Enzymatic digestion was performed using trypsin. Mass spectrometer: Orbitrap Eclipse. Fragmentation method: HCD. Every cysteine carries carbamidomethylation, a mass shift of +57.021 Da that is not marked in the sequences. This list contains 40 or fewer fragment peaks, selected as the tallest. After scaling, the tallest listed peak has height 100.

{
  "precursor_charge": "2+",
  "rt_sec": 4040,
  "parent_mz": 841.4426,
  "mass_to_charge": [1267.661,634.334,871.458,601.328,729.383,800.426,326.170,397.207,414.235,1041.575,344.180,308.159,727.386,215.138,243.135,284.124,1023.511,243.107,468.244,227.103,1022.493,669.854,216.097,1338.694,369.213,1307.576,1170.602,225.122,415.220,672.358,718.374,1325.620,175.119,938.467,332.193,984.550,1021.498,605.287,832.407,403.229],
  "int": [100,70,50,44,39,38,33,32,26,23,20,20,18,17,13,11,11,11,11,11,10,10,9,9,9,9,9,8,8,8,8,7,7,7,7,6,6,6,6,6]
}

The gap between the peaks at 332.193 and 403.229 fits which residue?
Subtraction gives 71.036, which matches the residue mass of alanine (A) (71.037).

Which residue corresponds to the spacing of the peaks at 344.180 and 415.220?
Measured gap 71.040 versus residue mass 71.037: a match to alanine (A).

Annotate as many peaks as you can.
y3 at 332.19; y4 at 403.23; y6 at 601.33; y7 at 672.36; y8 at 729.38; y9 at 800.43; y10 at 871.46; y11 at 984.55; y12 at 1041.58; y13 at 1170.60; y14 at 1267.66; y14(2+) at 634.33; y15 at 1338.69; y15(2+) at 669.85; b2 at 243.14; b3 at 344.18; b4 at 415.22; b2-H2O at 225.12; b3-H2O at 326.17; b4-H2O at 397.21; a2 at 215.14; int PE at 227.10; int PEG at 284.12; int PEGLA at 468.24

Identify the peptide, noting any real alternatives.
ELTAPEGLAAGAPTAGQK
Conf.: almost certain